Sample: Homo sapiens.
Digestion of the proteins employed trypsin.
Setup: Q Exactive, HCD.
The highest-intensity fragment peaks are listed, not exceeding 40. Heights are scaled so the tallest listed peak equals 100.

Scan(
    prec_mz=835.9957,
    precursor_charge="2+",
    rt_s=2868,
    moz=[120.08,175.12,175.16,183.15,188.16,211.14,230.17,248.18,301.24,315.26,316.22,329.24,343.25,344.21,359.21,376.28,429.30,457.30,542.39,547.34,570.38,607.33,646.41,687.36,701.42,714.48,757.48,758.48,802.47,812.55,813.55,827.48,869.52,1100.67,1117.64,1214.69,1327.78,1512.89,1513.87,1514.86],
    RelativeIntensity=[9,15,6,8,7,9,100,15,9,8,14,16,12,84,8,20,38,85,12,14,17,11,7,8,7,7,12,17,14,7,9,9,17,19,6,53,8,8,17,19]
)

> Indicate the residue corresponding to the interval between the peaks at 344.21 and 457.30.
Taking the difference yields 113.09, in agreement with leucine or isoleucine (L/I), residue mass 113.08.

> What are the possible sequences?
[+229.1629]-NLPFTPILASVNR
Match confidence: 99%
Alternative assignments: none close

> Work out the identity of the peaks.
120.08 is imm F, 175.12 is y1, 183.15 is internal LP-CO, 211.14 is internal LP, 230.17 is tag ion, 316.22 is a1, 344.21 is b1, 429.30 is a2, 457.30 is b2, 701.42 is b4, 802.47 is b5, 827.48 is precursor-NH3++, 869.52 is y8, 1117.64 is y10, 1214.69 is y11, 1327.78 is y12
Looks chimeric with: [+229.1629]-VQIPIMLVGNK[+229.1629], 2+, precursor 835.52. Ions: 376.28 is y1, 547.34 is y3, 570.38 is b3, 646.41 is y4, 1100.67 is y8